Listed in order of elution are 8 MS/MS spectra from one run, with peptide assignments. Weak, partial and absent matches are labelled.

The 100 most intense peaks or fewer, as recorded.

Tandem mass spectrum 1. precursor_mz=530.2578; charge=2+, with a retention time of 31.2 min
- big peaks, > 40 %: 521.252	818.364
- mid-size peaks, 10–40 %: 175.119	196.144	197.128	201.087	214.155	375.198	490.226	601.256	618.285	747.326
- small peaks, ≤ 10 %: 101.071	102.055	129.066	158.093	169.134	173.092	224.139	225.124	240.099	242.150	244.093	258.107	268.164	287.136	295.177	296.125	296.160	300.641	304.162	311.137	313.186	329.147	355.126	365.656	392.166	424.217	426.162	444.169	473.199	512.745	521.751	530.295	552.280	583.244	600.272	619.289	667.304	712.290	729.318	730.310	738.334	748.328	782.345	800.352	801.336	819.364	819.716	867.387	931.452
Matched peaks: 175.119 = y1 +R, 304.162 = y2 +E, 375.198 = y3 +A, 490.226 = y4 +D, 618.285 = y5 +Q, 747.326 = y6 +Q(deam), 818.364 = y7 +A, 931.452 = y8 +I, 242.150 = b2 +QI, 313.186 = b3 +A, 158.093 = y1-NH3, 287.136 = y2-NH3, 473.199 = y4-NH3, 600.272 = y5-H2O, 601.256 = y5-NH3, 300.641 = y5-H2O++, 729.318 = y6-H2O, 365.656 = y6-NH3++, 800.352 = y7-H2O, 801.336 = y7-NH3, 224.139 = b2-H2O, 225.124 = b2-NH3, 295.177 = b3-H2O, 296.160 = b3-NH3, 424.217 = b4-H2O, 552.280 = b5-H2O, 667.304 = b6-H2O, 867.387 = b8-H2O, 101.071 = a1, 214.155 = a2, 521.252 = parent-H2O++, 173.092 = internal AQ(deam)-CO, 201.087 = internal AQ(deam), 244.093 = internal QD, 258.107 = internal Q(deam)Q, 329.147 = internal AQ(deam)Q, 444.169 = internal AQ(deam)QD, 102.055 = immonium E, 521.751 = parent-H2O++ isotope, 619.289 = y5 isotope, 748.328 = y6 isotope, 819.364 = y7 isotope
Match: QIAQ(deam)QDAER
Posterior probability: 0.99
Modified residues: deamidation on Q4 | Organism: Saccharomyces cerevisiae | Observed mass: 1058.501 Da

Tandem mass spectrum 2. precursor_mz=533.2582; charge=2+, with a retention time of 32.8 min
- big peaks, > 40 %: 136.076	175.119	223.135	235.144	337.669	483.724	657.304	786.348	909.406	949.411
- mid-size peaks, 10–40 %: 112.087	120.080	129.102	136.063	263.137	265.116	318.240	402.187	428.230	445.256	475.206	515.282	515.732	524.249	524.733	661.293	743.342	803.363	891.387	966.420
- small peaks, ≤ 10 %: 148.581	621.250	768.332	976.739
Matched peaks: 175.119 = y1 +R, 445.256 = y3 +NR, 337.669 = y5++ +ND, 803.363 = y6 +E, 402.187 = y6++, 966.420 = y7 +Y, 483.724 = y7++, 263.137 = b2 +VY, 621.250 = b5 +END, 891.387 = b7 +NR, 428.230 = y3-NH3, 657.304 = y5-NH3, 786.348 = y6-NH3, 949.411 = y7-NH3, 475.206 = y7-NH3++, 235.144 = a2, 524.249 = parent-H2O++, 524.733 = parent-NH3++, 112.087 = immonium R-NH3, 136.076 = immonium Y
Match: VYENDNRR
Posterior probability: 0.98
Modified residues: none | Organism: Saccharomyces cerevisiae | Observed mass: 1064.502 Da | Specificity: one end was not made by the enzyme

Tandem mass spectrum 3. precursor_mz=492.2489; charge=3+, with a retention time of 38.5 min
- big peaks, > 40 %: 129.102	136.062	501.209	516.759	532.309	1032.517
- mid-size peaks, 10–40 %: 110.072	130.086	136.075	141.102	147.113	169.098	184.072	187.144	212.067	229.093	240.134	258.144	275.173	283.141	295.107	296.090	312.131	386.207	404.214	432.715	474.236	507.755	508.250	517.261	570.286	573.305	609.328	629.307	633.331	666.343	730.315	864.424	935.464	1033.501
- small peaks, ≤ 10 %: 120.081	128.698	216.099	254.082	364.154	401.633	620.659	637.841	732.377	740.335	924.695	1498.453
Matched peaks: 147.113 = y1 +K, 275.173 = y2 +Q, 404.214 = y3 +E, 532.309 = y4 +K, 864.424 = y6 +NW(diox), 432.715 = y6++, 935.464 = y7 +A, 1032.517 = y8 +P, 516.759 = y8++, 573.305 = y9++ +I, 229.093 = b2 +NN, 129.102 = y1-H2O, 130.086 = y1-NH3, 258.144 = y2-NH3, 386.207 = y3-H2O, 732.377 = y5-H2O, 507.755 = y8-H2O++, 508.250 = y8-NH3++, 212.067 = b2-NH3, 312.131 = b3-H2O, 141.102 = internal PA-CO, 169.098 = internal PA, 216.099 = internal NT, 283.141 = internal PAN, 501.209 = internal PANW(diox), 629.307 = internal PANW(diox)K, 517.261 = y8++ isotope
Match: NNTIPANW(diox)KEQK
Posterior probability: 0.90
Modified residues: dioxidation on W8 | Organism: Saccharomyces cerevisiae | Observed mass: 1473.725 Da

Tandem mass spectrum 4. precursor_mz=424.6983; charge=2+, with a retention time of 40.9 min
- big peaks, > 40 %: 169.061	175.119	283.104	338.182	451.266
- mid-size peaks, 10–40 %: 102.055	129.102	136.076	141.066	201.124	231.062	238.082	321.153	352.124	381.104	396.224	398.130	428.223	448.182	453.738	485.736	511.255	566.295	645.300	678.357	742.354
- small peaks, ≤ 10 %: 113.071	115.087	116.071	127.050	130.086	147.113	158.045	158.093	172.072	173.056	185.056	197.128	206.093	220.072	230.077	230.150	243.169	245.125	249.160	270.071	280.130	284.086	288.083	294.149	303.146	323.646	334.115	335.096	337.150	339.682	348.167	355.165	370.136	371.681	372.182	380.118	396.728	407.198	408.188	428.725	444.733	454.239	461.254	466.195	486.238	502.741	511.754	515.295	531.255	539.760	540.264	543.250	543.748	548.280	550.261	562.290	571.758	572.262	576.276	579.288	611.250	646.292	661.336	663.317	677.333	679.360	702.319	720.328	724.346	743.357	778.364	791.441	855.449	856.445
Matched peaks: 175.119 = y1 +R, 338.182 = y2 +Y, 451.266 = y3 +L, 566.295 = y4 +D, 169.061 = b2 +(pyro)-EG, 283.104 = b3 +N, 398.130 = b4 +D, 158.093 = y1-NH3, 321.153 = y2-NH3, 548.280 = y4-H2O, 720.328 = y6-NH3, 380.118 = b4-H2O, 381.104 = b4-NH3, 141.066 = a2, 370.136 = a4, 172.072 = internal GN, 230.077 = internal ND, 102.055 = immonium E, 136.076 = immonium Y
Match: (pyro)-EGNDLYR
Posterior probability: 0.70
Observed mass: 847.382 Da

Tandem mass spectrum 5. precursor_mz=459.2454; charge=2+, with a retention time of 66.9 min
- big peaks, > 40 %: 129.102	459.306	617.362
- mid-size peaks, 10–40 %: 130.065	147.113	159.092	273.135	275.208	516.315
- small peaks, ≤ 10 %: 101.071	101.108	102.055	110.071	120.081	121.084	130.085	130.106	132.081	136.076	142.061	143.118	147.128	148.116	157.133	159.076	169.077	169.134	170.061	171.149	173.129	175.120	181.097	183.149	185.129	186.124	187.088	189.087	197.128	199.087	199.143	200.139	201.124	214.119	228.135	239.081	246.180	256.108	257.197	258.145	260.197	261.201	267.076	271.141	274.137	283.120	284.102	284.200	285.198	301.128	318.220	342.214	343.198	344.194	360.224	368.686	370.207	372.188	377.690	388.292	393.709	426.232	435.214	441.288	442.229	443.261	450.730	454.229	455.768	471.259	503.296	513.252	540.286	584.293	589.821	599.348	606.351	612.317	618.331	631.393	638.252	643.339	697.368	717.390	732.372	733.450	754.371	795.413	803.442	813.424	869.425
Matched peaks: 147.113 = y1 +K, 246.180 = y2 +V, 360.224 = y3 +N, 516.315 = y5 +GV, 617.362 = y6 +T, 803.442 = y7 +W, 301.128 = b2 +NW, 129.102 = y1-H2O, 130.085 = y1-NH3, 342.214 = y3-H2O, 343.198 = y3-NH3, 599.348 = y6-H2O, 393.709 = y7-NH3++, 283.120 = b2-H2O, 284.102 = b2-NH3, 273.135 = a2, 450.730 = parent-NH3++, 258.145 = internal TGV, 271.141 = internal GVN, 370.207 = internal GVNV, 372.188 = internal TGVN, 101.108 = immonium K, 159.092 = immonium W, 130.106 = y1-H2O isotope, 148.116 = y1 isotope, 274.137 = a2 isotope
Match: NWTGVNVK
Posterior probability: 0.99
Modified residues: none | Organism: Saccharomyces cerevisiae | Observed mass: 916.476 Da

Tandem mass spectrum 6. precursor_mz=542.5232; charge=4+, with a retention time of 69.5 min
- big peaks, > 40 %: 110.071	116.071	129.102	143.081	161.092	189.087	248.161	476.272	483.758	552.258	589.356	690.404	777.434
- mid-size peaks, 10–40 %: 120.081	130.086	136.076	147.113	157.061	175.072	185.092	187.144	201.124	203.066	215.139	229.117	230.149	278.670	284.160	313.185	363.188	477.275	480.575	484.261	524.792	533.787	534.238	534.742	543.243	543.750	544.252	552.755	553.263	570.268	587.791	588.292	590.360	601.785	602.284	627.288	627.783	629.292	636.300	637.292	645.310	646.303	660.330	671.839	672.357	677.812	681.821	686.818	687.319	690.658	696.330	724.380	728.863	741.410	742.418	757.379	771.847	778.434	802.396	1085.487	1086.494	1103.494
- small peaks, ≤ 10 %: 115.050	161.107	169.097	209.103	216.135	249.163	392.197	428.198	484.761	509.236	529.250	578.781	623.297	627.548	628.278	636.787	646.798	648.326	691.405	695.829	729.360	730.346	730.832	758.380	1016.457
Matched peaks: 147.113 = y1 +K, 248.161 = y2 +T, 363.188 = y3 +D, 476.272 = y4 +L, 589.356 = y5 +I, 690.404 = y6 +T, 777.434 = y7 +S, 660.330 = y19+++, 189.087 = b2 +ST, 695.829 = b14++, 129.102 = y1-H2O, 130.086 = y1-NH3, 230.149 = y2-H2O, 116.071 = y2-NH3++, 637.292 = b13-H2O++, 686.818 = b14-H2O++, 687.319 = b14-NH3++, 730.346 = b15-H2O++, 730.832 = b15-NH3++, 161.092 = a2, 157.061 = internal SS-H2O, 175.072 = internal SS, 185.092 = internal PS, 187.144 = internal TI-CO, 201.124 = internal LD-CO, 203.066 = internal DS, 215.139 = internal TI, 216.135 = internal SK, 229.117 = internal LD, 313.185 = internal PSK, 629.292 = internal PSKDSN, 249.163 = y2 isotope, 477.275 = y4 isotope, 590.360 = y5 isotope, 691.405 = y6 isotope, 696.330 = b14++ isotope, 778.434 = y7 isotope
Match: STPSKDSNKN(deam)GSSVSTILDTK
Posterior probability: 0.85
Other possibilities: STPSKDSN(deam)KNGSSVSTILDTK 0.15
These differ only in where the modification sits.
Modified residues: deamidation on N10 | Organism: Saccharomyces cerevisiae | Observed mass: 2166.064 Da

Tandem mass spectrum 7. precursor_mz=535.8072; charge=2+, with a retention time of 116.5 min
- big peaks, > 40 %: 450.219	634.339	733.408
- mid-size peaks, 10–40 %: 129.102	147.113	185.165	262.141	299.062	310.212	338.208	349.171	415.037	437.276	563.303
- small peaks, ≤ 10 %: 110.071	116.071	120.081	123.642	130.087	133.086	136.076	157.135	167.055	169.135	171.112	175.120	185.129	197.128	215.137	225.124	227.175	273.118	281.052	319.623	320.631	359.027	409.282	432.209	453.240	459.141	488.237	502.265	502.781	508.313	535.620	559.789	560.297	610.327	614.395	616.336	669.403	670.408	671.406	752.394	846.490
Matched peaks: 147.113 = y1 +K, 262.141 = y2 +D, 349.171 = y3 +S, 450.219 = y4 +T, 563.303 = y5 +I, 634.339 = y6 +A, 733.408 = y7 +V, 846.490 = y8 +I, 225.124 = b2 +(pyro)-EL, 338.208 = b3 +I, 437.276 = b4 +V, 508.313 = b5 +A, 129.102 = y1-H2O, 130.087 = y1-NH3, 432.209 = y4-H2O, 197.128 = a2, 310.212 = a3, 409.282 = a4, 157.135 = internal AI-CO, 171.112 = internal VA, 185.129 = internal AI, 215.137 = internal IT, 227.175 = internal LI
Match: (pyro)-ELIVAITSDK
Posterior probability: 0.75
Observed mass: 1069.600 Da

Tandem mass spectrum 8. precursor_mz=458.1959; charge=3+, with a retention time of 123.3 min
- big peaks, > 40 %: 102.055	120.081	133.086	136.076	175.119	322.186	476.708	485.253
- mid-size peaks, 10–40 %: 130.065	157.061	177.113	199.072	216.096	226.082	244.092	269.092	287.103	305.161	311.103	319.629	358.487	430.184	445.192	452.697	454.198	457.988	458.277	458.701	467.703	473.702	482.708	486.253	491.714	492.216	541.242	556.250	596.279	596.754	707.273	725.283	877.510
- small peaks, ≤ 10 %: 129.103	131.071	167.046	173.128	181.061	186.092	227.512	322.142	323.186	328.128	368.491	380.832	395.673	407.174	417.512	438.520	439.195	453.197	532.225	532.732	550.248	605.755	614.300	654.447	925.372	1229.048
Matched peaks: 175.119 = y1 +R, 322.186 = y2 +F, 485.253 = y3 +Y, 319.629 = y4++ +E(al), 725.283 = y5 +S, 491.714 = y8++ +GSL, 244.092 = b2 +NE, 305.161 = y2-NH3, 707.273 = y5-H2O, 454.198 = y7-H2O++, 482.708 = y8-H2O++, 226.082 = b2-H2O, 216.096 = a2, 102.055 = immonium E, 120.081 = immonium F, 136.076 = immonium Y, 323.186 = y2 isotope, 486.253 = y3 isotope, 492.216 = y8++ isotope
Match: NEFGSLSEYFR, carrying an aluminium ion in place of three protons (+23.958 Da) at an undetermined site
Posterior probability: 0.90
Organism: Saccharomyces cerevisiae | Observed mass: 1371.566 Da

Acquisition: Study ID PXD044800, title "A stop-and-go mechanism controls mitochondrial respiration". Sample species: Saccharomyces cerevisiae. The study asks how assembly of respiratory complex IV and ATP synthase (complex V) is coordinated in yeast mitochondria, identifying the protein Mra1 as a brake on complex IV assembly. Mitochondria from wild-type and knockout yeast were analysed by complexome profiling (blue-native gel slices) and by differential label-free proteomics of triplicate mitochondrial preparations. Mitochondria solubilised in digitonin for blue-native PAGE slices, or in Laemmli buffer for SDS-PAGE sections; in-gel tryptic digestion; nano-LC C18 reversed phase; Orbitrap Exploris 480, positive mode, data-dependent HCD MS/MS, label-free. Experimental condition: material: mitochondria. Digestion was done with trypsin. Mass spectrometer used: Orbitrap Exploris 480.